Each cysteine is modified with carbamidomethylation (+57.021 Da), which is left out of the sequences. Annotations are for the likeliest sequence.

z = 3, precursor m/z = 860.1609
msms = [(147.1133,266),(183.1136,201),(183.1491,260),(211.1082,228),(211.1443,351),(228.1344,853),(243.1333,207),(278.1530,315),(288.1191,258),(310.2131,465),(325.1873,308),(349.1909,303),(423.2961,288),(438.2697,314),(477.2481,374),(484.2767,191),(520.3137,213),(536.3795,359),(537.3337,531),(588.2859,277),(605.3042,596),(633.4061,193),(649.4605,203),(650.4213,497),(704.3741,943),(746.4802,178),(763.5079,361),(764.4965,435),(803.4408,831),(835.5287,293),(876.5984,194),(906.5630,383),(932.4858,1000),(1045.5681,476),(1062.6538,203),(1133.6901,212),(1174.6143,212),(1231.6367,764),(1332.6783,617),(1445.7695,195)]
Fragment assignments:
147.1133	y1
183.1491	int. PL-CO
211.1082	b2-NH3
211.1443	int. PL
228.1344	b2
243.1333	int. EL
278.1530	y2
288.1191	int. TGE
310.2131	int. PLV
325.1873	b3
349.1909	y3
423.2961	int. PLVL
438.2697	b4
477.2481	y4
520.3137	b5-NH3
536.3795	int. PLVLL
537.3337	b5
588.2859	y5-NH3
605.3042	y5
649.4605	int. PLVLLL
650.4213	b6
704.3741	y6
746.4802	b7-NH3
763.5079	b7
803.4408	y7
876.5984	b8
932.4858	y8
1045.5681	y9
1062.6538	b10
1133.6901	b11
1174.6143	y10
1231.6367	y11
1332.6783	y12
1445.7695	y13
Top candidate: LNPLVLLLDAALTGELEVVQQAMK
Estimated confidence: 0.99
Modified residues: none
Elemental formula: C116H200N28O35S
Mass error: +6.1 ppm
Bond coverage: 21 of 23
Order not shown by the fragments: L1-N2, D9-A10

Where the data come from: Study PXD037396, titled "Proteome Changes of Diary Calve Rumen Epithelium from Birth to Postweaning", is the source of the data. Sample species: Bos taurus. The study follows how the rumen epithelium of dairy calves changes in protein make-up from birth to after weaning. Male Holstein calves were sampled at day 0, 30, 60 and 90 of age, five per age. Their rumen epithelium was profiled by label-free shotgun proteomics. Sample conditions: strain: Holstein; material: rumen epithelium. Proteolysis was carried out with trypsin. MS instrument: Q Exactive HF | fragmentation: HCD.